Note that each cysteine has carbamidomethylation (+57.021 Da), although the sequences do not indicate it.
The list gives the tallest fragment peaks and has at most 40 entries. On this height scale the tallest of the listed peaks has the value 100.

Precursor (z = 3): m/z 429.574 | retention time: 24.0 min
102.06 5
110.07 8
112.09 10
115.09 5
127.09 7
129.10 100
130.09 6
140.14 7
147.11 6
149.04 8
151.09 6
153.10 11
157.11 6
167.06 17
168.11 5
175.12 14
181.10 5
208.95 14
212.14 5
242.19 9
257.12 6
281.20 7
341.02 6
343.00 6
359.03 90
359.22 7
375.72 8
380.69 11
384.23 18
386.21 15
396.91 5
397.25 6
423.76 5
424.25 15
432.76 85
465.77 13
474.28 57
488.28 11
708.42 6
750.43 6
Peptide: IKT(ph)PPKRPGGR
Confidence: very high
PTMs: phosphorylation on T3; Molecular formula: C53H96N19O16P; Calculated monoisotopic mass: 1285.7020 Da; Backbone bonds with an ion: 5 of 10; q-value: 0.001; Measured neutral mass: 1285.700 Da; Order not shown by the fragments: I1-K2, P5-R7, P8-G10
Peak assignments:
102.06 5 unknown
110.07 8 unknown
112.09 10 imm(R-NH3)
115.09 5 unknown
127.09 7 unknown
129.10 100 unknown
130.09 6 unknown
140.14 7 unknown
147.11 6 unknown
149.04 8 unknown
151.09 6 unknown
153.10 11 unknown
157.11 6 y1-H2O
167.06 17 unknown
168.11 5 unknown
175.12 14 y1
181.10 5 unknown
208.95 14 unknown
212.14 5 unknown
242.19 9 b2
257.12 6 unknown
281.20 7 unknown
341.02 6 unknown
343.00 6 unknown
359.03 90 unknown
359.22 7 unknown
375.72 8 y7-NH3(2+)
380.69 11 unknown
384.23 18 y7(2+)
386.21 15 y4
396.91 5 parent-H3PO4(3+)
397.25 6 parent-H3PO4(3+)+i
423.76 5 unknown
424.25 15 y8-NH3(2+)
432.76 85 y8(2+)
465.77 13 unknown
474.28 57 y9-H3PO4(2+)
488.28 11 unknown
708.42 6 unknown
750.43 6 y7-NH3

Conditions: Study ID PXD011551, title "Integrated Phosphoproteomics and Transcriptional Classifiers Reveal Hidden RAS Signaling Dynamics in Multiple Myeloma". The sample is from Homo sapiens. Sample conditions: health: multiple myeloma; strain: AMO-1; extract: phosphopeptide enrichment (Fe3+-IMAC). Proteins were proteolysed with trypsin. Instrument: Q Exactive Plus (fragmentation by HCD).